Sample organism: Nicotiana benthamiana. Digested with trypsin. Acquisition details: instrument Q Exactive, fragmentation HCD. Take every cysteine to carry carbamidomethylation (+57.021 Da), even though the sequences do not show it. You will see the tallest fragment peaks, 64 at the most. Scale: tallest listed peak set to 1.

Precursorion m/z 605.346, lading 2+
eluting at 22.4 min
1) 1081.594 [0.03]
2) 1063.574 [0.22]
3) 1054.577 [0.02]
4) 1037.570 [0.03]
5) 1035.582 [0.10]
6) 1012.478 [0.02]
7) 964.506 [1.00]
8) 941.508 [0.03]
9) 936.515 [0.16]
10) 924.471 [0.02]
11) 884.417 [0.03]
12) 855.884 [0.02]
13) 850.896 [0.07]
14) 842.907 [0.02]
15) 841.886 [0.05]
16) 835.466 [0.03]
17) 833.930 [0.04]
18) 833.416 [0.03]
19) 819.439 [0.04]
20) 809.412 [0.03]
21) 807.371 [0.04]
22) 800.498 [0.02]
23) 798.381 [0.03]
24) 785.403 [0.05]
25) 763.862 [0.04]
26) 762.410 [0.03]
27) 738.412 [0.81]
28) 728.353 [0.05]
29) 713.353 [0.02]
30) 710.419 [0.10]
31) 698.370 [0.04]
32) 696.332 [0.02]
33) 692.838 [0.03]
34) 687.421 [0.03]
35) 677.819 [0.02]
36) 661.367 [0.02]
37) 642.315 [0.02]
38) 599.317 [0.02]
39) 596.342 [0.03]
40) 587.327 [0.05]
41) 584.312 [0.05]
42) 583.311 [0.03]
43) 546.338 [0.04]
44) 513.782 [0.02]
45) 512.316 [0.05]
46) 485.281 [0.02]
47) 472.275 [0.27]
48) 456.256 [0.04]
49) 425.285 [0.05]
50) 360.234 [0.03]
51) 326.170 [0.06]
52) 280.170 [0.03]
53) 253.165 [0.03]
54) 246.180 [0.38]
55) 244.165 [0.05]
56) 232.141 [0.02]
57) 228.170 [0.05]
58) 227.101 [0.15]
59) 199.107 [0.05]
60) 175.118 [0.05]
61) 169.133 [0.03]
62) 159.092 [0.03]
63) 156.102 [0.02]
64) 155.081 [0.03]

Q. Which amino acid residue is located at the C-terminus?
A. Lysine, written K.

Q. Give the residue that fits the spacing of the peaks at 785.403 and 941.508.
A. Between the peaks lies a gap of 156.105, matching arginine (R), for which the residue mass is 156.101.

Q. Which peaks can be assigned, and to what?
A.
246.180 y2
472.275 y4
698.370 y6
785.403 y7
941.508 y8
1054.577 y9
156.102 b1
425.285 b3
512.316 b4
738.412 b6
835.466 b7
964.506 b8
1063.574 b9
228.170 y2-18
583.311 y5-18
924.471 y8-17
710.419 a6
936.515 a8
1035.582 a9
596.342 prec-18^2+
199.107 internal PE-28
227.101 internal PE
326.170 internal PEV

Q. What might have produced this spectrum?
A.
- [Acetyl]-IIRSPEPEVK (prob. 99%)

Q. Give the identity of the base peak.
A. m/z 964.506: b8, the first 8 residues (IIRSPEPE), charge 1+.

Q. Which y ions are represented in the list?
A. y2, y4, y6, y7, y8 and y9.

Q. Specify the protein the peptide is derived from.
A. Photosystem I P700 chlorophyll a apoprotein A1 (psaA, Q3C1H8, Nicotiana sylvestris), residues 2 to 11.

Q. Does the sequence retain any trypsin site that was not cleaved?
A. 1, located after R3.